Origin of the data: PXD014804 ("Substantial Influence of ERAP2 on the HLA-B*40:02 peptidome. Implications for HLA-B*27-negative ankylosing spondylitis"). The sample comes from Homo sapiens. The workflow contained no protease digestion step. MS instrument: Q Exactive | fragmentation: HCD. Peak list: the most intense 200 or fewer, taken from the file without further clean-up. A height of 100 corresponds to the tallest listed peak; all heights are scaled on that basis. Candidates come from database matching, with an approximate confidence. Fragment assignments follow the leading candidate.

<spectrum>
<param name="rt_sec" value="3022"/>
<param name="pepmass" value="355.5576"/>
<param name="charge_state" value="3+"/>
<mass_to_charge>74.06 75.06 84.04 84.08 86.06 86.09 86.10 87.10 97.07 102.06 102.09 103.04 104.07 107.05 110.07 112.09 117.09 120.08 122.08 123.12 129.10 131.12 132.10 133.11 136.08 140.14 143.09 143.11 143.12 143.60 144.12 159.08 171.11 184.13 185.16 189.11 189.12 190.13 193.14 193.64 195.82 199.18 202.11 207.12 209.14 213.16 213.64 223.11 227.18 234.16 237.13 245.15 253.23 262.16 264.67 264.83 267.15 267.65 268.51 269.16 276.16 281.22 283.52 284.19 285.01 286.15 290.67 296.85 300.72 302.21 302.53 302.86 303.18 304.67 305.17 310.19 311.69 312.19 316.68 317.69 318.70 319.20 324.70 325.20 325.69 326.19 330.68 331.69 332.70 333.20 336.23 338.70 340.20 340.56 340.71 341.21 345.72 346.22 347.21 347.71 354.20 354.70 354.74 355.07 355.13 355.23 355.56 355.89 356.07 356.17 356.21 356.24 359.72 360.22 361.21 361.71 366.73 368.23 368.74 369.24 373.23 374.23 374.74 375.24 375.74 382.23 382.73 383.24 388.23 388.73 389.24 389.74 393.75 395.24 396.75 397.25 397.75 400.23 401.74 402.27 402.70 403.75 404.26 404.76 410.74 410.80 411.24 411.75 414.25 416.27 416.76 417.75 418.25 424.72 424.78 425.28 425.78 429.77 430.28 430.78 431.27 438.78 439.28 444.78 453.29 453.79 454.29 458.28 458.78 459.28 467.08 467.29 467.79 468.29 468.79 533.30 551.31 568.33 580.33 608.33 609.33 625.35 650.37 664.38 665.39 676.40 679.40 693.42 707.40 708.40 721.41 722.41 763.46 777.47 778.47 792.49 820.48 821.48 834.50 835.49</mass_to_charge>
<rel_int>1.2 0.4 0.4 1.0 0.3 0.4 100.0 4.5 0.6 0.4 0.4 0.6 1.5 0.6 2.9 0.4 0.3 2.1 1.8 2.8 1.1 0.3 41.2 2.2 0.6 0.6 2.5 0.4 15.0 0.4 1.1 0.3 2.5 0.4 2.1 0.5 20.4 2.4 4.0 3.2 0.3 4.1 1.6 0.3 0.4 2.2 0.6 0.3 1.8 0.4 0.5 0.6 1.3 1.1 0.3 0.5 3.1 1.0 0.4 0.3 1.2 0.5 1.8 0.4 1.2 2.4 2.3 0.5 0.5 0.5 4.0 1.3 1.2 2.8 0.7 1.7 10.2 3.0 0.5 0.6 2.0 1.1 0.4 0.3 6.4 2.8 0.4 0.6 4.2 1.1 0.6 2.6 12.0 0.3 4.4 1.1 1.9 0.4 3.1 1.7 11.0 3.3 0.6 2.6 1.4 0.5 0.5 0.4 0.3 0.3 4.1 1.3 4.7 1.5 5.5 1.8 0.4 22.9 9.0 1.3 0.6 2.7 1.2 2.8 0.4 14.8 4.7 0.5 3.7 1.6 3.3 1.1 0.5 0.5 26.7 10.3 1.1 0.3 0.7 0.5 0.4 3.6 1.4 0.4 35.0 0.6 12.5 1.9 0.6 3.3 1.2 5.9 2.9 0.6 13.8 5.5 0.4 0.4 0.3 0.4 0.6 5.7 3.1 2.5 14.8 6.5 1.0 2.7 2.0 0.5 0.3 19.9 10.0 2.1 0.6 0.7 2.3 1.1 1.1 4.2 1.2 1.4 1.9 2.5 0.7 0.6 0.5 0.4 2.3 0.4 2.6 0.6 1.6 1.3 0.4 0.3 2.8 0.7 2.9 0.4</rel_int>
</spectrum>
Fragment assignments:
immonium E-H2O	84.04
immonium K-NH3	84.08
immonium L/I	86.10
immonium L/I 13C	87.10
immonium E	102.06
immonium H	110.07
immonium R-NH3	112.09
y1	132.10
y1 13C	133.11
y2-H2O	171.11
int(VL-CO)	185.16
y2	189.12
y2 13C	190.13
int(LL-CO)	199.18
int(HV-CO)	209.14
int(VL)	213.16
int(LL)	227.18
int(HV)	237.13
b4-H2O²⁺	267.15
b4-H2O²⁺ 13C	267.65
b4²⁺	276.16
b2	286.15
y3	302.21
b5-H2O²⁺	316.68
b5²⁺	325.69
b5²⁺ 13C	326.19
parent³⁺	355.56
parent³⁺ 13C	355.89
b6-H2O²⁺	373.23
b6²⁺	382.23
b6²⁺ 13C	382.73
b6²⁺ 13C2	383.24
b3	414.25
b7-H2O²⁺	429.77
b7²⁺	438.78
b7²⁺ 13C	439.28
b8-H2O²⁺	458.28
b8-H2O²⁺ 13C	458.78
b8²⁺	467.29
b8²⁺ 13C	467.79
b8²⁺ 13C2	468.29
b8²⁺ 13C3	468.79
b4-H2O	533.30
b4	551.31
b5	650.37
b6	763.46
Hits:
  REKHVLLGL - 0.99
Molecular formula: C48H85N15O12; Matched intensity: 42%; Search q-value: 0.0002; Observed mass: 1063.651 Da; Residues whose order the peaks leave open: R1-E2